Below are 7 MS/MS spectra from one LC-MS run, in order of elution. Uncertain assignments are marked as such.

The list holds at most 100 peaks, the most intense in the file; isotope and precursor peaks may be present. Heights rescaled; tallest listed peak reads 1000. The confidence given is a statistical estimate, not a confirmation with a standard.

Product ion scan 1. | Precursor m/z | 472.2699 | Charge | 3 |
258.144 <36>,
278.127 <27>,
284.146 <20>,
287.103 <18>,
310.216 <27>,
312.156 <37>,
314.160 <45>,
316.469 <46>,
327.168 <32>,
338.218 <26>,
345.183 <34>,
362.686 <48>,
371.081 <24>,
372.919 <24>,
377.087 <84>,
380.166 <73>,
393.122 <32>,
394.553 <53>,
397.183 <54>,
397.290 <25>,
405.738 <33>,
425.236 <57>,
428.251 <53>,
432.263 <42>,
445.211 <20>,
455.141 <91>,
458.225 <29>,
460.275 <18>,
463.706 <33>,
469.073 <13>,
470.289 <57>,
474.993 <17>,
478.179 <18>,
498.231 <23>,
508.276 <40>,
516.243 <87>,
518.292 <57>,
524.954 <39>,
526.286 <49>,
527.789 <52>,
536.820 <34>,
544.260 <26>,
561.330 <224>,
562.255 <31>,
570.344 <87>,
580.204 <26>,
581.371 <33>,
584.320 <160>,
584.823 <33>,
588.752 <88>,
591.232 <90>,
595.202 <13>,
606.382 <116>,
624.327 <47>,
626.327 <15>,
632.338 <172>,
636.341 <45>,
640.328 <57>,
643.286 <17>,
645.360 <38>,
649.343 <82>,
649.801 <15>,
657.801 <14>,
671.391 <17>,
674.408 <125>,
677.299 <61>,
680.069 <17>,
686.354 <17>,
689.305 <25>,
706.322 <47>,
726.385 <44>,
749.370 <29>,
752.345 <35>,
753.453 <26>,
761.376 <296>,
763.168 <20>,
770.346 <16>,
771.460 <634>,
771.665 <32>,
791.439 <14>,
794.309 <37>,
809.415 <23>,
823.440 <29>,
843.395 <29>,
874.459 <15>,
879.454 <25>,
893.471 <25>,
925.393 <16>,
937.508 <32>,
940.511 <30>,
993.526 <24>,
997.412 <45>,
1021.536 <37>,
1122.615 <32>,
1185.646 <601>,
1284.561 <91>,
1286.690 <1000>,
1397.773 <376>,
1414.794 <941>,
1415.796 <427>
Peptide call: KTN[Deamidated]GNKPLTLAEK - 90%
Annotation: [(1286.69, "y12"), (1414.79, "parent"), (771.46, "y7"), (1185.65, "y11"), (1415.80, "parent 13C"), (561.33, "y5"), (584.32, "y11-H2O²⁺"), (674.41, "y6"), (516.24, "b5"), (526.29, "b10-NH3²⁺"), (362.69, "b7-NH3²⁺"), (314.16, "b6-NH3²⁺"), (258.14, "y2-H2O"), (345.18, "b3"), (584.82, "y11-H2O²⁺ 13C"), (937.51, "b9-H2O"), (1122.62, "b11-NH3"), (327.17, "b3-H2O"), (753.45, "y7-H2O"), (498.23, "b5-H2O"), (460.28, "y4"), (626.33, "b6-H2O")]

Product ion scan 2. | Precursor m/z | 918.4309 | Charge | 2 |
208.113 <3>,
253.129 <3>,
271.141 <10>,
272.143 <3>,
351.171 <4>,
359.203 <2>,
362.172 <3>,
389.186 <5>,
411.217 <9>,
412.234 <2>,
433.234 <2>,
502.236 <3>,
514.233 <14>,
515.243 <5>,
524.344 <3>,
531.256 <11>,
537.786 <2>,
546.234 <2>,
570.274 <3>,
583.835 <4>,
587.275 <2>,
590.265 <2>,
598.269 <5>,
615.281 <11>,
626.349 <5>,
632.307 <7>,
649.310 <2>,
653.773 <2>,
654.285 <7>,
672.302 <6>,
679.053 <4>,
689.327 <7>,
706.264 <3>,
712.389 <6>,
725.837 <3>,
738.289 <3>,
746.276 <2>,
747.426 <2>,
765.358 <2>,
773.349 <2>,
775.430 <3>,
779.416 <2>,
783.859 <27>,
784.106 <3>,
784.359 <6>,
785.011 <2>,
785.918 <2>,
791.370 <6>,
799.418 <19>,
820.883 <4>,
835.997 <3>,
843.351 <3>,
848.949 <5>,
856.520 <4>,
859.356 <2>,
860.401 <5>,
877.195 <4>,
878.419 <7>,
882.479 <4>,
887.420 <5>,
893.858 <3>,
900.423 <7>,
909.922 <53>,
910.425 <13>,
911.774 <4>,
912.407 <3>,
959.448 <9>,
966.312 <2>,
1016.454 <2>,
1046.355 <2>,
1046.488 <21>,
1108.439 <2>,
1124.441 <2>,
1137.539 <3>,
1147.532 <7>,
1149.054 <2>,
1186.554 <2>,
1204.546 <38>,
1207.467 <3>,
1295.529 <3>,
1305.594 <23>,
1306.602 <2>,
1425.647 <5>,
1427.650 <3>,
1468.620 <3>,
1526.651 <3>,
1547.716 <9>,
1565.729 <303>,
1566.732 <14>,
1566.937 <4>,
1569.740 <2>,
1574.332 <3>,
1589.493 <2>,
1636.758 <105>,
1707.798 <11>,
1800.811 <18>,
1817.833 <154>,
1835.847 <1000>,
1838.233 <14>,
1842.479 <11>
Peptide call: QAAPYTGTSC[Carbamidomethyl]SSTLTYK - 90%
Annotation: [(1835.85, "parent"), (1565.73, "y14"), (1636.76, "y15"), (909.92, "parent-NH3²⁺"), (1204.55, "y11"), (1305.59, "y12"), (1046.49, "y9"), (799.42, "y7"), (514.23, "b5-NH3"), (1566.73, "y14 13C"), (910.43, "parent-NH3²⁺ 13C"), (615.28, "b6-NH3"), (1707.80, "y16"), (531.26, "b5"), (271.14, "b3"), (959.45, "y8"), (411.22, "y3"), (1547.72, "y14-H2O"), (632.31, "b6"), (1147.53, "y10"), (689.33, "b7"), (712.39, "y6"), (672.30, "b7-NH3"), (1425.65, "b14"), (515.24, "y9-NH3²⁺"), (351.17, "b4-NH3"), (1295.53, "b13-NH3"), (272.14, "b3 13C"), (725.84, "y13-H2O²⁺"), (253.13, "b3-H2O"), (362.17, "internal PYT"), (773.35, "b8-NH3"), (1186.55, "y11-H2O"), (1306.60, "y12 13C")]

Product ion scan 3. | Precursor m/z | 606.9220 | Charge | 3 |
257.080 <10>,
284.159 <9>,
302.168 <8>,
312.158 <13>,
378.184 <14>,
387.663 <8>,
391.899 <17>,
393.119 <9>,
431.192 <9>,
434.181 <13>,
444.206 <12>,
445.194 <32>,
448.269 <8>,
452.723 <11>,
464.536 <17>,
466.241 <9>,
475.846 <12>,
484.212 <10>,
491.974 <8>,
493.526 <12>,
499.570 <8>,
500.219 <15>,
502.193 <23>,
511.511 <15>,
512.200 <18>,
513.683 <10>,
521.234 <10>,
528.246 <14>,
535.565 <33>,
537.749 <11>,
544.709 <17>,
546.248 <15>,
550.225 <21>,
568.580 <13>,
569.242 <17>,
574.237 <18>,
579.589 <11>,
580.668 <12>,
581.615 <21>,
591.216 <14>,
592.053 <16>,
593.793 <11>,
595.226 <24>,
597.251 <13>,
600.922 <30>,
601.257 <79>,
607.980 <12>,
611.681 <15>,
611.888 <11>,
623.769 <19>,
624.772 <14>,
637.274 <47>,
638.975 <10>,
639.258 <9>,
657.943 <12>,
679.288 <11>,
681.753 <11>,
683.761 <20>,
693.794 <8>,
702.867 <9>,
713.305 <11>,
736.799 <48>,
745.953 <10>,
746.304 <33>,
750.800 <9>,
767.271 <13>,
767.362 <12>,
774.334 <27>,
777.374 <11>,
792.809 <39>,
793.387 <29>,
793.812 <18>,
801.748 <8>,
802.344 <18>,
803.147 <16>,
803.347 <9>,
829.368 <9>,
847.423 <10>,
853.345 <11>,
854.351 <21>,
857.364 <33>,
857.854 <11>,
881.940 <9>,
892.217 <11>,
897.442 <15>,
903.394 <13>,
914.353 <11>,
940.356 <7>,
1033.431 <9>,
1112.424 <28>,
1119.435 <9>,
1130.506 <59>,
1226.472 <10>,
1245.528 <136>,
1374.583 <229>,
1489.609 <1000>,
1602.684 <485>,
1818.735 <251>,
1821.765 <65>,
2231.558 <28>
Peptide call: DTIDEDGWLHSGDC[Propionamide]GK - 70%
Annotation: [(1489.61, "y13"), (1602.68, "y14"), (1374.58, "y12"), (1245.53, "y11"), (601.26, "parent-NH3³⁺"), (1130.51, "y10"), (736.80, "y13-NH3²⁺"), (637.27, "y6"), (445.19, "b4"), (600.92, "parent-H2O³⁺"), (774.33, "y7"), (550.23, "y5"), (574.24, "b5"), (378.18, "y3"), (528.25, "y9-H2O²⁺"), (312.16, "b3-H2O"), (568.58, "y15³⁺"), (444.21, "y8²⁺"), (679.29, "y12-NH3²⁺"), (914.35, "b8-H2O"), (302.17, "a3"), (387.66, "y7²⁺")]

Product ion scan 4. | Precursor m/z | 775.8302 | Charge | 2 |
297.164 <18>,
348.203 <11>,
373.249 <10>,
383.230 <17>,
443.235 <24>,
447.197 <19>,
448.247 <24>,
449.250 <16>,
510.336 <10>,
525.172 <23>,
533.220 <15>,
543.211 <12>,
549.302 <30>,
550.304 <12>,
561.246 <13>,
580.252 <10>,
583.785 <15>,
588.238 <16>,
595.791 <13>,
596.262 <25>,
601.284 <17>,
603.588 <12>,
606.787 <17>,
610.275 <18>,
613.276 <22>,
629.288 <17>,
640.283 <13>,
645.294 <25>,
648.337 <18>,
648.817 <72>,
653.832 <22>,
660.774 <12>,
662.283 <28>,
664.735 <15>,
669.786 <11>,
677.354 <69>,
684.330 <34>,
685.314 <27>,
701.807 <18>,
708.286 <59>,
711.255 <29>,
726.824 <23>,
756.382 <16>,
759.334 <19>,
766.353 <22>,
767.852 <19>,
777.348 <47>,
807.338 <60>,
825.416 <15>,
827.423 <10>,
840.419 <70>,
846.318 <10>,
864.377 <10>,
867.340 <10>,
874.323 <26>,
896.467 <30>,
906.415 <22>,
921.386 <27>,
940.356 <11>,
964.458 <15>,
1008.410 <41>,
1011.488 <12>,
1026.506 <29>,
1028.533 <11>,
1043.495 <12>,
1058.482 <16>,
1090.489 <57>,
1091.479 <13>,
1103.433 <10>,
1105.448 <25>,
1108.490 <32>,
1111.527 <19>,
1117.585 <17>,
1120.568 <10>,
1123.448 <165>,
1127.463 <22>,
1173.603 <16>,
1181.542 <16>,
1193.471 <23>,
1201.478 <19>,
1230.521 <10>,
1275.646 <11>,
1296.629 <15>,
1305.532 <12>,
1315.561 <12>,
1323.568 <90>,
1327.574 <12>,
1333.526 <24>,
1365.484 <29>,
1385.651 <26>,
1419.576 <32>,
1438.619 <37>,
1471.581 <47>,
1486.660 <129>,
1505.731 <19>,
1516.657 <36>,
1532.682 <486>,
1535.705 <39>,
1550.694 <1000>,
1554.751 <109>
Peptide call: FN[Deamidated]DM[Oxidation]WYQTSVSR - 35%
Annotation: [(840.42, "y7"), (677.35, "y6"), (549.30, "y5"), (711.26, "b5"), (1026.51, "y8"), (874.32, "b6"), (448.25, "y4"), (525.17, "b4"), (550.30, "y5 13C"), (846.32, "a6"), (1103.43, "b8")]

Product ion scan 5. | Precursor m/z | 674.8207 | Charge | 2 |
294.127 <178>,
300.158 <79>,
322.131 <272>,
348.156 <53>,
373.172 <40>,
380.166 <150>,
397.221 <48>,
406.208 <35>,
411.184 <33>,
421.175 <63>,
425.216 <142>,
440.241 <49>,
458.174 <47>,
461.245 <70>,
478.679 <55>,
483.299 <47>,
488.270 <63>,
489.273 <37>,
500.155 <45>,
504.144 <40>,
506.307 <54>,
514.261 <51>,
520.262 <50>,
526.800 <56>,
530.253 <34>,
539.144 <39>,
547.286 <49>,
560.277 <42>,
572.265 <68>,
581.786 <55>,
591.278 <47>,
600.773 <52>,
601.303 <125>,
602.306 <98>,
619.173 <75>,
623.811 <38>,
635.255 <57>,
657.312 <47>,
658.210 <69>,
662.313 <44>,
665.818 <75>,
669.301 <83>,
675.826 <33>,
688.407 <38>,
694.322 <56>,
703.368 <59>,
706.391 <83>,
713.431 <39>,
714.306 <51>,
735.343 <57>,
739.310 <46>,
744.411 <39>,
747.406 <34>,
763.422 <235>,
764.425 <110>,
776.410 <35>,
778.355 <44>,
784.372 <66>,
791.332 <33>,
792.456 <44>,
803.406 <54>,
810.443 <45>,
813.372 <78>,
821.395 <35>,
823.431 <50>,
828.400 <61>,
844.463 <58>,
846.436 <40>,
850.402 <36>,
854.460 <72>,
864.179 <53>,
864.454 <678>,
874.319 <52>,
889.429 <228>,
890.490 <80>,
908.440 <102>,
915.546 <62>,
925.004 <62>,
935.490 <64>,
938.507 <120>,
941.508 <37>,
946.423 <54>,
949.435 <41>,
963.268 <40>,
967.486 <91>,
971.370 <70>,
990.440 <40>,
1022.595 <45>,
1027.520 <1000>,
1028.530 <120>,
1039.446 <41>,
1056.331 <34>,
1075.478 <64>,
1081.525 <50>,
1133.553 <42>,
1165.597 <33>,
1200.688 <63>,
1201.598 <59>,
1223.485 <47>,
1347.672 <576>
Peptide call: FC[Propionamide]YTGGFVEVR - 50%
Annotation: [(1027.52, "y9"), (864.45, "y8"), (763.42, "y7"), (294.13, "a2"), (1028.53, "y9 13C"), (764.43, "y7 13C"), (706.39, "y6"), (665.82, "parent-H2O²⁺"), (1075.48, "b9"), (946.42, "b8"), (514.26, "y9²⁺"), (846.44, "y8-H2O")]

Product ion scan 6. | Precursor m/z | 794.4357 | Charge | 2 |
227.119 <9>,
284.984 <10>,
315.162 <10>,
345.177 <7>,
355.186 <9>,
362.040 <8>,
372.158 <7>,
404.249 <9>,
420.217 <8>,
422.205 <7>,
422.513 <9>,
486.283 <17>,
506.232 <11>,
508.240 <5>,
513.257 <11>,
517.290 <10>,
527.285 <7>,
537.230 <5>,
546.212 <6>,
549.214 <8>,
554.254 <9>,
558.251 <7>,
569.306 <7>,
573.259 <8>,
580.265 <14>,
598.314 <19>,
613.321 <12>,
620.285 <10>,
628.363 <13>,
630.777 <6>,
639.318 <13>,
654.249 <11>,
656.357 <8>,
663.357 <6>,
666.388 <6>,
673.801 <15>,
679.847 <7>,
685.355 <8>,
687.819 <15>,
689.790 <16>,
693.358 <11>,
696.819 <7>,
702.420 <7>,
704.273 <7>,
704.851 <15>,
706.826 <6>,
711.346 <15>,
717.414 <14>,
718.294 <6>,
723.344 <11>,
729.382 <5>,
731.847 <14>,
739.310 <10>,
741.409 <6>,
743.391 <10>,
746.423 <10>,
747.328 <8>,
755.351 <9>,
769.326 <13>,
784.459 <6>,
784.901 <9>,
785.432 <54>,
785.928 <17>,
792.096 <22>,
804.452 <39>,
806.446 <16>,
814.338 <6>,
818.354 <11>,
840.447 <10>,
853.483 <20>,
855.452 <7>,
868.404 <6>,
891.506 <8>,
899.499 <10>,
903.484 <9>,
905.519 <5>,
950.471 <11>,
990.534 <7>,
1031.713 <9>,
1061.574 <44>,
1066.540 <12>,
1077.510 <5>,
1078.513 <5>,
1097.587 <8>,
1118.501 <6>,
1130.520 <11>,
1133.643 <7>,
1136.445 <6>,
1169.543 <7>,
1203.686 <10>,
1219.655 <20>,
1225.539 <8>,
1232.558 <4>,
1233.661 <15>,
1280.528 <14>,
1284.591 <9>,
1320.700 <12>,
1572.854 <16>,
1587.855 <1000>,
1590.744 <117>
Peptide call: PGLTSAASVSALELGSK - 85%
Annotation: [(1587.86, "parent"), (785.43, "parent-H2O²⁺"), (1061.57, "y11"), (804.45, "y8"), (1219.66, "y13"), (598.31, "b7"), (785.93, "parent-H2O²⁺ 13C"), (717.41, "y7"), (628.36, "y6-H2O"), (1320.70, "y14"), (404.25, "y4"), (685.36, "b8"), (990.53, "y10"), (527.29, "b6")]

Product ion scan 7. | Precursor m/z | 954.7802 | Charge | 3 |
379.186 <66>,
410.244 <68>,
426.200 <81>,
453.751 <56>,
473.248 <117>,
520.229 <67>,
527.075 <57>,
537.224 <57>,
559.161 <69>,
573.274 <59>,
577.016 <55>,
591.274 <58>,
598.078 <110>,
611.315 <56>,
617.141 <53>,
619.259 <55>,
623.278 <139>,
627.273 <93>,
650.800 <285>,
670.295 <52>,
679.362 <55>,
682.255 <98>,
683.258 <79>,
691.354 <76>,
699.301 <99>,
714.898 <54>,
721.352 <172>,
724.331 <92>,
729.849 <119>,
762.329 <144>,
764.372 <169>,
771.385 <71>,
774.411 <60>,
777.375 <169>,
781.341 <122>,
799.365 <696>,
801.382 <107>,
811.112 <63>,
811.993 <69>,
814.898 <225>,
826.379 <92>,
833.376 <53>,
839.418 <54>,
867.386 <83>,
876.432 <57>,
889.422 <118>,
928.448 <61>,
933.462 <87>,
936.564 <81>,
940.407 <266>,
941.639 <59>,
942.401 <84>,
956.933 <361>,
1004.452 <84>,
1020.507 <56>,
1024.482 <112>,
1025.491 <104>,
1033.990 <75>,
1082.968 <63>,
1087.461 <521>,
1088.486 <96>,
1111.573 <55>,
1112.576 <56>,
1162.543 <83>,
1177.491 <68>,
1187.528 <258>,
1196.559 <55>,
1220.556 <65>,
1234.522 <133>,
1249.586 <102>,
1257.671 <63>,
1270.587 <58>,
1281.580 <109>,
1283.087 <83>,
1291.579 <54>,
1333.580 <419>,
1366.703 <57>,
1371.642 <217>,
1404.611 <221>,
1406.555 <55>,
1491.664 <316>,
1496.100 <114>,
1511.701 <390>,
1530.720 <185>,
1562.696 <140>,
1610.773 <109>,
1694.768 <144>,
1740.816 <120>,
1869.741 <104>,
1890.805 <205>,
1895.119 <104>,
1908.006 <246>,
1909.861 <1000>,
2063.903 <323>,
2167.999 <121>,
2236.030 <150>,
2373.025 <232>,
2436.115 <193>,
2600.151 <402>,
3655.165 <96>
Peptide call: VYYGGSATPQYLASAVM[Oxidation]FDTTTNSC[Propionamide]K - 70%
Annotation: [(799.37, "b8"), (1087.46, "y9"), (1333.58, "y11"), (2600.15, "y24"), (1511.70, "b15-H2O"), (2063.90, "y18"), (1491.66, "y13"), (940.41, "y8"), (1187.53, "b11"), (1404.61, "y12"), (1371.64, "b13"), (2236.03, "y20"), (1562.70, "y14"), (623.28, "y5"), (1234.52, "y10"), (781.34, "b8-H2O"), (1024.48, "b10"), (1610.77, "b16-H2O"), (1025.49, "b10 13C"), (627.27, "b6"), (724.33, "y6"), (426.20, "b3"), (1291.58, "y24-H2O²⁺")]

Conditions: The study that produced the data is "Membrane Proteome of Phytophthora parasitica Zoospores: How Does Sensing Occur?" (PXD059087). The sample was taken from Phytophthora nicotianae. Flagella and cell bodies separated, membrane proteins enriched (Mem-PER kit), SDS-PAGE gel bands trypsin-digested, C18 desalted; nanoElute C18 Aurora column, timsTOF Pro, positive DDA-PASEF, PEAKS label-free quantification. Experimental condition: material: zoospore cell body membrane fraction; time: zoospore stage; medium: V8 liquid medium, then 2% water agar for 7 days, zoospores released in water; extract: membrane-enriched (Mem-PER), SDS-PAGE gel band in-gel tryptic digest. The proteins had been digested by trypsin. Instrument = timsTOF Pro.